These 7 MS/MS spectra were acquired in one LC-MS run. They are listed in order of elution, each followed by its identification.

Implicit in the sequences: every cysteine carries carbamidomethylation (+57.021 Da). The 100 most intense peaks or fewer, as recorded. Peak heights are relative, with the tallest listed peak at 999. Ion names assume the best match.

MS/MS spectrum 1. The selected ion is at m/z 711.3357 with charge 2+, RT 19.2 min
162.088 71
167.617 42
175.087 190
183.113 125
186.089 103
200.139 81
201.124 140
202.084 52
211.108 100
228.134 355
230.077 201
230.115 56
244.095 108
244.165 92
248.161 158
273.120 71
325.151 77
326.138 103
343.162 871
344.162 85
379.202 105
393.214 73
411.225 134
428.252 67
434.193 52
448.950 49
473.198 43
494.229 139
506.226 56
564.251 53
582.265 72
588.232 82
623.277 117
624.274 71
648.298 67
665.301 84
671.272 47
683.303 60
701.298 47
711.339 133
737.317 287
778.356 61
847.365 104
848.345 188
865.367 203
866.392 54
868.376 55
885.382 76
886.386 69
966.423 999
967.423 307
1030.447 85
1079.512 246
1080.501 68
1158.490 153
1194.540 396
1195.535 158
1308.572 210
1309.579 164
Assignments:
248.16 y2
379.20 y3
494.23 y4
623.28 y5
737.32 y6
865.37 y7
966.42 y8
1079.51 y9
1194.54 y10
1308.57 y11
228.13 b2
343.16 b3
847.37 y7-H2O
848.35 y7-NH3
211.11 b2-NH3
325.15 b3-H2O
326.14 b3-NH3
200.14 a2
711.34 p++
202.08 internal ND-CO
230.08 internal ND
230.12 internal TQ
244.10 internal NE
473.20 internal TQNE
344.16 b3 M+1
967.42 y8 M+1
1195.54 y10 M+1
1309.58 y11 M+1
What it could be:
- INDITQNEDMTK (confidence 0.99)
Chemical formula: C57H96N16O24S
Calculated mass: 1420.6504 Da
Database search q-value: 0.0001
Residues the ladder does not order: T11-K12

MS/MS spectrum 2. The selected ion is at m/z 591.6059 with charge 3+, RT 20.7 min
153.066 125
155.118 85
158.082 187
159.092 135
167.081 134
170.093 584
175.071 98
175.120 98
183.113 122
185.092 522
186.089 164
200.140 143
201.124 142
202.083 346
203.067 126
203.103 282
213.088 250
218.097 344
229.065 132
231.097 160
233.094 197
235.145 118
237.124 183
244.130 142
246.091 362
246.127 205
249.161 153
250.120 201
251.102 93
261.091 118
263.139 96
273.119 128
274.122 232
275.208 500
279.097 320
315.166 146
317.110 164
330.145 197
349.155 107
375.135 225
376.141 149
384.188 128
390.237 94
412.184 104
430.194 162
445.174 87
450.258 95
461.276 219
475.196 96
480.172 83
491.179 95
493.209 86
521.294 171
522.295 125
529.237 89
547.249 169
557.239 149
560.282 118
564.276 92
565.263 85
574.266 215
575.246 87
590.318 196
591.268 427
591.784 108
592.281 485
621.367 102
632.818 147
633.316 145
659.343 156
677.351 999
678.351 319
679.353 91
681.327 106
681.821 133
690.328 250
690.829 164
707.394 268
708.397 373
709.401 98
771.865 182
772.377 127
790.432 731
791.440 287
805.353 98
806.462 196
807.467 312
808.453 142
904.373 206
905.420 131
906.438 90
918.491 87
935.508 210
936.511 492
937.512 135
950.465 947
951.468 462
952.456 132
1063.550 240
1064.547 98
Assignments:
275.21 y2
390.24 y3
461.28 y4
677.35 y6
790.43 y7
950.47 y8
1063.55 y9
632.82 y11++
690.33 y12++
771.87 y13++
231.10 b2
659.34 y6-H2O
681.33 y12-H2O++
681.82 y12-NH3++
213.09 b2-H2O
491.18 b4-H2O
805.35 b14-NH3++
203.10 a2
315.17 internal SNL
317.11 internal DSN
430.19 internal DSNL
475.20 internal SNLC
480.17 internal YDSN
633.32 y11++ M+1
678.35 y6 M+1
679.35 y6 M+2
690.83 y12++ M+1
791.44 y7 M+1
951.47 y8 M+1
1064.55 y9 M+1
What it could be:
- ETYDSNLCISEADKK (confidence 0.99)
Chemical formula: C73H117N19O30S
Calculated mass: 1771.7934 Da
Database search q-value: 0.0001
Residues the ladder does not order: E1-T2, S5-N6, S10-E11
Probably co-isolated: NMEVSVATTTK, 2+, precursor 590.80. Ions: b2 246.09, b3 375.14, y4 450.26, y5 521.29, y7 707.39, y8 806.46, y9 935.51

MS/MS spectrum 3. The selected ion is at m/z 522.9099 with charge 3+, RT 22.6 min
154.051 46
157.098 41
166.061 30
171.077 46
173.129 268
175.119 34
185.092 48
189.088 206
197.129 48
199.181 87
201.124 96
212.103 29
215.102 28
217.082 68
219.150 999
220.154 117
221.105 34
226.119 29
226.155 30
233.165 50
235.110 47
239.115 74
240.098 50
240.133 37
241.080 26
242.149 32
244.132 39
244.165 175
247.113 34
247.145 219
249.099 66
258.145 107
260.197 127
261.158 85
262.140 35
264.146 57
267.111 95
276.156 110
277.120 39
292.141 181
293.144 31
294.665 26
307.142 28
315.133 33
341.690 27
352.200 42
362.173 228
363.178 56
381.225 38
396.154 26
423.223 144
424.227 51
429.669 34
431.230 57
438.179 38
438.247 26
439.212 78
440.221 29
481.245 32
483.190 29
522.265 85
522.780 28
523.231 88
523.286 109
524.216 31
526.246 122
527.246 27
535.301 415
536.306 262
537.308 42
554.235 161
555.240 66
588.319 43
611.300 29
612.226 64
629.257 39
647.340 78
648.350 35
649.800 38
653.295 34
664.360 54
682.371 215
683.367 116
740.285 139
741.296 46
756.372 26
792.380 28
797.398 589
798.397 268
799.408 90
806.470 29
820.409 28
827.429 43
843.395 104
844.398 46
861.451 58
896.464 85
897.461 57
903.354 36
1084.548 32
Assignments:
276.16 y2
423.22 y3
664.36 y5
827.43 y6
611.30 y9++
217.08 b2
612.23 b5
740.29 b6
903.35 b7
258.15 y2-H2O
647.34 y5-NH3
189.09 a2
424.23 y3 M+1
What it could be:
- SEEHEQYQLFEK (confidence 0.99)
Chemical formula: C69H99N17O25
Calculated mass: 1565.6998 Da
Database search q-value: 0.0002
Residues the ladder does not order: S1-E2, H4-E5, Q8-L9, E11-K12
Probably co-isolated: FVDFPGHPK, 2+, precursor 522.27. Ions: y2 244.17, b2 247.15, b3 362.17, y3 381.23, y4 438.25, y5 535.30, y6 682.37, y7 797.40, y8 896.46

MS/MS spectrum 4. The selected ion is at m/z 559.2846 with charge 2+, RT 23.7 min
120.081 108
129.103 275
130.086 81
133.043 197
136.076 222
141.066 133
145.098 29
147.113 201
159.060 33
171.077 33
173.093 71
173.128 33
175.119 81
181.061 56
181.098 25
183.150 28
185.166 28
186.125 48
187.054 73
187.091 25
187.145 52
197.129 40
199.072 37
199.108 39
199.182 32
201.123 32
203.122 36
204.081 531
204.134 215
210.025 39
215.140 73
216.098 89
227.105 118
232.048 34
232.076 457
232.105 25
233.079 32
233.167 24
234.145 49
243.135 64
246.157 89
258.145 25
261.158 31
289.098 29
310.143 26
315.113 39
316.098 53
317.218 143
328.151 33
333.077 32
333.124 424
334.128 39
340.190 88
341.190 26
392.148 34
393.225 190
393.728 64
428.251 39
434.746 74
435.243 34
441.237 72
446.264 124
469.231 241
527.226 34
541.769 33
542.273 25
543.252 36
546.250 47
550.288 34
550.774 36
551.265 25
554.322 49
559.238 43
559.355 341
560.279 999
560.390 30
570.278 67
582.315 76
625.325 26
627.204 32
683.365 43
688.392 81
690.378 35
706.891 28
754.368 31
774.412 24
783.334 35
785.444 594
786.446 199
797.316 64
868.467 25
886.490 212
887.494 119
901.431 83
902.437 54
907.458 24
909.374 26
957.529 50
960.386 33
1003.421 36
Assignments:
147.11 y1
204.13 y2
317.22 y3
446.26 y4
688.39 y6
785.44 y7
393.23 y7++
886.49 y8
957.53 y9
232.08 b2
333.12 b3
129.10 y1-H2O
130.09 y1-NH3
186.13 y2-H2O
428.25 y4-H2O
434.75 y8-H2O++
315.11 b3-H2O
783.33 b7-H2O
133.04 a1
204.08 a2
550.77 p-NH3++
145.10 internal AT-CO
173.09 internal AT
181.10 internal TP-H2O
199.11 internal TP
215.14 internal EI-CO
227.11 internal PE
243.14 internal EI
310.14 internal TPE-H2O
328.15 internal TPE
340.19 internal PEI
441.24 internal TPEI
469.23 internal PEIE
582.32 internal PEIEI
233.08 b2 M+1
334.13 b3 M+1
341.19 internal PEI M+1
393.73 y7++ M+1
435.24 y8-H2O++ M+1
786.45 y7 M+1
887.49 y8 M+1
What it could be:
- CATPEIEIGK (confidence 0.99)
Chemical formula: C47H80N12O17S
Calculated mass: 1116.5485 Da
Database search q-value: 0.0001
Residues the ladder does not order: E5-I6

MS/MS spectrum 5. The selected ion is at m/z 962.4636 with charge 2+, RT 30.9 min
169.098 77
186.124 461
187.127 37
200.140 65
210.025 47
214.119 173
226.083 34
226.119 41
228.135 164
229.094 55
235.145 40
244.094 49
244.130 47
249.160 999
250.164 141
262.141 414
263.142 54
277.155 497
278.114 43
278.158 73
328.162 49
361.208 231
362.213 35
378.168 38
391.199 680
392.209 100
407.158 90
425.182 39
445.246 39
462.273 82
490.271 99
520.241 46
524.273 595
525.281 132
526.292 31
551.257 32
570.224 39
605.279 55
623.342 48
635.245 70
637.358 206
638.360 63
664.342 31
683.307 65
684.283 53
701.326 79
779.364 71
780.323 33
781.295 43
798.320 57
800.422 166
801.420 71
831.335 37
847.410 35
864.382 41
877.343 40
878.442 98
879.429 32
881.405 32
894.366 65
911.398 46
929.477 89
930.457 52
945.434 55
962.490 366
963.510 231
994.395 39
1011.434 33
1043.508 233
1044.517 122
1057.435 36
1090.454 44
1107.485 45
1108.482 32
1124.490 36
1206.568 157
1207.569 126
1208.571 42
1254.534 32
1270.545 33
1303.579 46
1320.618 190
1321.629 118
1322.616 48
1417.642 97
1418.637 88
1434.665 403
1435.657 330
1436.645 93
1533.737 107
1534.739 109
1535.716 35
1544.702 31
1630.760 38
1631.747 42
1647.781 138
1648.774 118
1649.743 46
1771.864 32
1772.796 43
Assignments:
262.14 y2
361.21 y3
524.27 y4
637.36 y5
800.42 y6
929.48 y7
1043.51 y8
1206.57 y9
1320.62 y10
1434.67 y11
1533.74 y12
1647.78 y13
277.16 b2
391.20 b3
490.27 b4
881.41 b7
1124.49 b9
244.13 y2-H2O
1303.58 y10-NH3
1417.64 y11-NH3
1630.76 y13-NH3
701.33 b6-NH3
864.38 b7-NH3
1107.49 b9-NH3
1270.55 b10-NH3
249.16 a2
462.27 a4
186.12 internal NV-CO
200.14 internal IN-CO
214.12 internal NV
226.08 internal NE-H2O
228.14 internal IN
229.09 internal NN
235.15 internal YV-CO
244.09 internal NE
263.14 internal YV
278.11 internal NY
328.16 internal NVN
378.17 internal YVD
407.16 internal YNE
520.24 internal NEYI
570.22 internal YNEY
187.13 internal NV-CO M+1
250.16 a2 M+1
278.16 b2 M+1
362.21 y3 M+1
525.28 y4 M+1
638.36 y5 M+1
801.42 y6 M+1
1044.52 y8 M+1
1108.48 b9-NH3 M+1
1207.57 y9 M+1
1208.57 y9 M+2
1321.63 y10 M+1
1418.64 y11-NH3 M+1
1435.66 y11 M+1
1534.74 y12 M+1
1648.77 y13 M+1
What it could be:
- YINVNNYNEYIYVDK (confidence 0.99)
Chemical formula: C89H126N20O28
Calculated mass: 1922.9050 Da
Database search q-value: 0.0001
Residues the ladder does not order: Y1-I2, D14-K15

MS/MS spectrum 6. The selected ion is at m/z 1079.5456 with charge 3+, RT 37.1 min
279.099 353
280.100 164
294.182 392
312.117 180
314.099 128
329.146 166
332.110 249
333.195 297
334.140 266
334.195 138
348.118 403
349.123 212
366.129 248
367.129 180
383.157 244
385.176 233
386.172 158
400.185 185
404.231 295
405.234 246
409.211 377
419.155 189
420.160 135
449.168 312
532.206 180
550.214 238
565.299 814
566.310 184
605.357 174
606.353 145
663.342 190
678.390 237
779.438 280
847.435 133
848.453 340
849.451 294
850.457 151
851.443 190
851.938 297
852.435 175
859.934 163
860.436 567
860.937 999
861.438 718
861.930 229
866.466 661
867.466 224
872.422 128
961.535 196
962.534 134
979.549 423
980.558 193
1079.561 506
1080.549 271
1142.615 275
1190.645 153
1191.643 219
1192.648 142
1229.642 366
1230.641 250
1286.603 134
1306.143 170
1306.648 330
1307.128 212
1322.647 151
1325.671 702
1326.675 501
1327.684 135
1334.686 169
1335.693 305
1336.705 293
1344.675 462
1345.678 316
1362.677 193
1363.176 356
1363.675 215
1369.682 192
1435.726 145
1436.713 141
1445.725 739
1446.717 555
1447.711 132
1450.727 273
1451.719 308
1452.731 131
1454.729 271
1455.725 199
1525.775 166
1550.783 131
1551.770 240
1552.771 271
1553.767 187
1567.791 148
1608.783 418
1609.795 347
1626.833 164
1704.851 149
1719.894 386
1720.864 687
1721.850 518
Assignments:
1325.67 y13
663.34 y13++
1454.73 y14
1567.79 y15
1704.85 y16
1306.14 y24++
1362.68 y25++
329.15 b3
400.19 b4
1550.78 y15-NH3
1445.73 y27-H2O++
312.12 b3-NH3
383.16 b4-NH3
1306.65 y24++ M+1
1326.68 y13 M+1
1327.68 y13 M+2
1363.18 y25++ M+1
1363.68 y25++ M+2
1455.73 y14 M+1
What it could be:
- QAEAILSNQEYTLAHLEPPDSLEAAEAGIR (confidence 0.90)
Chemical formula: C140H222N38O50
Calculated mass: 3235.5997 Da
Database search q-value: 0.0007
Residues the ladder does not order: Q1-E3, S7-A14, P18-R30
Probably co-isolated: FADDTYTDSYISTIGVDFK, 2+, precursor 1079.50. Ions: y2 294.18, b3 334.14, y3 409.21, b4 449.17, b5 550.21, y5 565.30, y8 866.47, y9 979.55, y10 1142.62, y11 1229.64, y12 1344.68, y14 1608.78

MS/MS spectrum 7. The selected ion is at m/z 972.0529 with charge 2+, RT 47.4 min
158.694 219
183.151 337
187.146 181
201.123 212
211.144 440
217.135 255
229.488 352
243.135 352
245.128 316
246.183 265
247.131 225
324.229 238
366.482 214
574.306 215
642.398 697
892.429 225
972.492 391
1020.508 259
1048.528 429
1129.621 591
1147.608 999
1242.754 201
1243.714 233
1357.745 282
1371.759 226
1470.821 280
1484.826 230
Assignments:
246.18 y2
642.40 y5
1129.62 y10
1371.76 y12
1484.83 y13
187.15 a2
324.23 internal IPL
What it could be:
- LTPFLELTSGEIPLWVK (confidence 0.90)
Chemical formula: C94H147N19O25
Calculated mass: 1942.0816 Da
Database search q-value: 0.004
Residues the ladder does not order: L1-F4, E6-L7, T8-I12, P13-W15, V16-K17

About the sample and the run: Recorded for this sample: organism: Plasmodium falciparum; strain: NF54; extract: streptavidin pull-down of biotinylated proteins; method: nanoLC-MS/MS Orbitrap Exploris 480 DDA positive mode. Cleavage enzyme: trypsin. Fragmentation: HCD.